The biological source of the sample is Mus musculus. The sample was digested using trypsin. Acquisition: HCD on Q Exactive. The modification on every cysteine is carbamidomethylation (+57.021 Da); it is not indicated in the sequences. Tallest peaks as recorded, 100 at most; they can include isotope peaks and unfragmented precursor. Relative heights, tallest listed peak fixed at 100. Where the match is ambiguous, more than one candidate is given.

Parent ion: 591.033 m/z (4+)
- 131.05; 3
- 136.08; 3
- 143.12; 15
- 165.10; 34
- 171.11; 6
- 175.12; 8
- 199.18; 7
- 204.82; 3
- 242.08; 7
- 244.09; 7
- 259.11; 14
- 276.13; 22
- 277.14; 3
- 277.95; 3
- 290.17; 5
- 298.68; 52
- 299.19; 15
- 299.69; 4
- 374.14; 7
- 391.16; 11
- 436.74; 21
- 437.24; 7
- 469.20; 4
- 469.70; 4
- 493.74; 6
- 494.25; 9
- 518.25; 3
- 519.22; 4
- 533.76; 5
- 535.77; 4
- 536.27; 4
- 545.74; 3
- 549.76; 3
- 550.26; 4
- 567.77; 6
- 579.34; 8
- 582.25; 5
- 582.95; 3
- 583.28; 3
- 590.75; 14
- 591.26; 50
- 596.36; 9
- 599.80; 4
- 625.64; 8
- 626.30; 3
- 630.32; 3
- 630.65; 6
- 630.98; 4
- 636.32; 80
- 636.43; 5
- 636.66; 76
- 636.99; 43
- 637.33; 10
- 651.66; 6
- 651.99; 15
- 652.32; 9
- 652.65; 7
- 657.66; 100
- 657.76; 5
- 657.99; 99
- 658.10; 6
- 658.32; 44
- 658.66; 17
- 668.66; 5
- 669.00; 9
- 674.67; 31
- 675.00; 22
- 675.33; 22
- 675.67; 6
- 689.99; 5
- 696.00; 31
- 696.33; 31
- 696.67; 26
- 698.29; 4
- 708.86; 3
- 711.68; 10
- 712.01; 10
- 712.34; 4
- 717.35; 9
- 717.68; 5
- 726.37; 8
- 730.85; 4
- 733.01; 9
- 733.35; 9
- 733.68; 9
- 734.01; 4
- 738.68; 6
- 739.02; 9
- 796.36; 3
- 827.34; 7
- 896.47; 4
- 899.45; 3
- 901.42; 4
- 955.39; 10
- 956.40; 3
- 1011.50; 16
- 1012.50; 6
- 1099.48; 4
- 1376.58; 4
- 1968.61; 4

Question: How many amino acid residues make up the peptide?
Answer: 19 residues long.

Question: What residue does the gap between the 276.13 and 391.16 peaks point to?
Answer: The residue mass of aspartate (D) is 115.03, which matches the gap of 115.03.

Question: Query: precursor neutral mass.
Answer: 2360.103 Da. Working: subtract the proton mass 1.00728 from the m/z, then multiply by 4.

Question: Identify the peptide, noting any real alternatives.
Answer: FQDPQREPTQM[Oxidation]DFEPPRAR
Match probability: 0.99

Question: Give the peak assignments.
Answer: 175.12: y1; 244.09: internal QD; 259.11: b2-NH3; 276.13: b2; 277.14: b2 M+1; 290.17: y5-NH3++; 298.68: y5++; 299.19: y5++ M+1; 299.69: y5++ M+2; 374.14: b3-NH3; 391.16: b3; 436.74: y7++; 437.24: y7++ M+1; 494.25: y8++; 535.77: y9-CH4SO++; 536.27: y9-CH4SO++ M+1; 550.26: b9++; 567.77: y9++; 579.34: y5-NH3; 596.36: y5; 657.66: y16+++; 657.99: y16+++ M+1; 658.32: y16+++ M+2; 658.66: y16+++ M+3; 696.00: y17+++; 696.33: y17+++ M+1; 696.67: y17+++ M+2; 730.85: y12++; 738.68: y18+++; 739.02: y18+++ M+1; 901.42: b7